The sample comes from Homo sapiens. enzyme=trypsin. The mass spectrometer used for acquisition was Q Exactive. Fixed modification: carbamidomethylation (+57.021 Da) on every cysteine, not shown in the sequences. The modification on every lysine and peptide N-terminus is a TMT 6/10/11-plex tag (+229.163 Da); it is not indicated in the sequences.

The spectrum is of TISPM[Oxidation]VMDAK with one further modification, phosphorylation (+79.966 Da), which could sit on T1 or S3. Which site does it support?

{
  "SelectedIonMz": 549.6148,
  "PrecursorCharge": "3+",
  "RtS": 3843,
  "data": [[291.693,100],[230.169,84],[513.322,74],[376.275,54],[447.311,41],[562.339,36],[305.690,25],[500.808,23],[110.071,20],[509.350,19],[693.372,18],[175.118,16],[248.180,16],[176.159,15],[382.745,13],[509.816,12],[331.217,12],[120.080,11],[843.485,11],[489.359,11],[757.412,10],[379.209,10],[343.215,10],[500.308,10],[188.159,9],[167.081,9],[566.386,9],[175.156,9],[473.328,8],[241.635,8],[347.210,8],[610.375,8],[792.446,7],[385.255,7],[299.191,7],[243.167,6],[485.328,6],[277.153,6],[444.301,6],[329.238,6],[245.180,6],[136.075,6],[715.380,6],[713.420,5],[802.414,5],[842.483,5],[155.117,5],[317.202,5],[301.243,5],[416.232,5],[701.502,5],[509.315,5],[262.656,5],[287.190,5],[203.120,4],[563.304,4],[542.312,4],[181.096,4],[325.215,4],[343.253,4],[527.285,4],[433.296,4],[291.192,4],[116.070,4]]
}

TIS[Phospho]PM[Oxidation]VMDAK, modified at S3. The observation of b1 at 331.217 and b2 at 444.301 is consistent with S3 and inconsistent with T1.

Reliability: 0.99
What each peak is:
m/z 376.275: y1 +K
m/z 447.311: y2 +A
m/z 562.339: y3 +D
m/z 693.372: y4 +M
m/z 792.446: y5 +V
m/z 331.217: b1 +T
m/z 444.301: b2 +I
m/z 513.322: b3-H3PO4
m/z 610.375: b4-H3PO4
m/z 757.412: b5-H3PO4
m/z 230.169: tag ion